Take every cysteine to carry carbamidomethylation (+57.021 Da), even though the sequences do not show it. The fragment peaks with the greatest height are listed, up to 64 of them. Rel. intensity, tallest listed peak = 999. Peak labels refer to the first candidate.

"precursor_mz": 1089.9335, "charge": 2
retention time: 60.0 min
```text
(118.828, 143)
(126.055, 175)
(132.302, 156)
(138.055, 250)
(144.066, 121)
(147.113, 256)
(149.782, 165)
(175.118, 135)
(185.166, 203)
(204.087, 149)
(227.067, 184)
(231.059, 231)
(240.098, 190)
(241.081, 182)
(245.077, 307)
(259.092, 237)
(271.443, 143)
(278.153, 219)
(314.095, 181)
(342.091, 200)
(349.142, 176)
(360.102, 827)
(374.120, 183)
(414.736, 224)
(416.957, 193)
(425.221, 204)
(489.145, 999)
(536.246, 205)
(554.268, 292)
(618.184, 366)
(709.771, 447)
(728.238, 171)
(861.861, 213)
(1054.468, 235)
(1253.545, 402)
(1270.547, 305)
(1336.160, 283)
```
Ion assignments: {"b4": 489.145, "b3": 360.102, "y11-17": 1253.545, "b5": 618.184, "b2": 245.077, "y11": 1270.547, "y4": 554.268, "y1": 147.113, "internal EE": 259.092, "y9": 1054.468, "internal DD": 231.059, "y2": 278.153, "y4-18": 536.246, "y3": 425.221, "b3-18": 342.091, "b2-18": 227.067, "internal DEE": 374.120, "internal EE-18": 241.081, "b6-18": 728.238}
Sequences that fit: {"[Acetyl]-SDDEEQYSESGENIEFMK": "firm"}
Formula: C90H131N21O40S
Theoretical neutral mass: 2177.8583 Da
Error: -2.7 ppm
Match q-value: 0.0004
Stretches of unproven order: S1-D2, Q6-Y7, S8-E9, S10-I14

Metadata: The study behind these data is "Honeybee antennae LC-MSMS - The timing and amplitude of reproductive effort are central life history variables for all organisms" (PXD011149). Material from Apis mellifera was analysed. The digestion used trypsin. Acquisition instrument: Q Exactive.